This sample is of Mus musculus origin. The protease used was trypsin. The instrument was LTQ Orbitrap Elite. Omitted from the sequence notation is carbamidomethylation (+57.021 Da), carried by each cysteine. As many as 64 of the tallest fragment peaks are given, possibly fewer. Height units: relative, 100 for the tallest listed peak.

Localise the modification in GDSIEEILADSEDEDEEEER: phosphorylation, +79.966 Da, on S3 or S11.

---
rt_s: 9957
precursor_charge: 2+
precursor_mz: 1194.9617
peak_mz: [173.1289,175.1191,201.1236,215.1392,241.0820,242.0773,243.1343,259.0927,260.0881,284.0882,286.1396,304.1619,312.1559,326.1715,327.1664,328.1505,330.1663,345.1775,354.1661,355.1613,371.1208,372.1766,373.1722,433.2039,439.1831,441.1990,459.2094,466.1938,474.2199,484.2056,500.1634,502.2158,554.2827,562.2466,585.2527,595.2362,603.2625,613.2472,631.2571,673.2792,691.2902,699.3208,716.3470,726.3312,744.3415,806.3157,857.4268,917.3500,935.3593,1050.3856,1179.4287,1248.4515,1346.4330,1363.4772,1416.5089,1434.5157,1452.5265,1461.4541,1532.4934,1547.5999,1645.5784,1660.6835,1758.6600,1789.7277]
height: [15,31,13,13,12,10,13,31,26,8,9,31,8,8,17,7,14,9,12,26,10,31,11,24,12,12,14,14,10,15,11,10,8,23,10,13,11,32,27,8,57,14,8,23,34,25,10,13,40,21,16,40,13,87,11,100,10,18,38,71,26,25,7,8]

The modification must be on S11, not on S3, to fit b6 at 631.2571, b7 at 744.3415 and y12 at 1532.4934. S11 bears the modification, and the peptide is GDSIEEILADS(ph)EDEDEEEER.

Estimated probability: 99%
Peak identities: 173.1289 is int SI-CO, 175.1191 is y1, 201.1236 is int SI, 215.1392 is int IE-CO, 241.0820 is int EE-H2O, 242.0773 is b3-H2O, 243.1343 is int IE, 259.0927 is int EE, 260.0881 is b3, 304.1619 is y2, 312.1559 is int SIE-H2O, 330.1663 is int SIE, 345.1775 is a4, 354.1661 is int IEE-H2O, 355.1613 is b4-H2O, 372.1766 is int IEE, 373.1722 is b4, 433.2039 is y3, 459.2094 is int SIEE, 474.2199 is a5, 484.2056 is b5-H2O, 502.2158 is b5, 562.2466 is y4, 603.2625 is a6, 613.2472 is b6-H2O, 631.2571 is b6, 673.2792 is y5-H2O, 691.2902 is y5, 716.3470 is a7, 726.3312 is b7-H2O, 744.3415 is b7, 806.3157 is y6, 857.4268 is b8, 917.3500 is y7-H2O, 935.3593 is y7, 1050.3856 is y8, 1179.4287 is y9, 1248.4515 is y10-H3PO4, 1346.4330 is y10, 1363.4772 is y11-H3PO4, 1434.5157 is y12-H3PO4, 1461.4541 is y11, 1532.4934 is y12, 1547.5999 is y13-H3PO4, 1645.5784 is y13, 1660.6835 is y14-H3PO4, 1758.6600 is y14, 1789.7277 is y15-H3PO4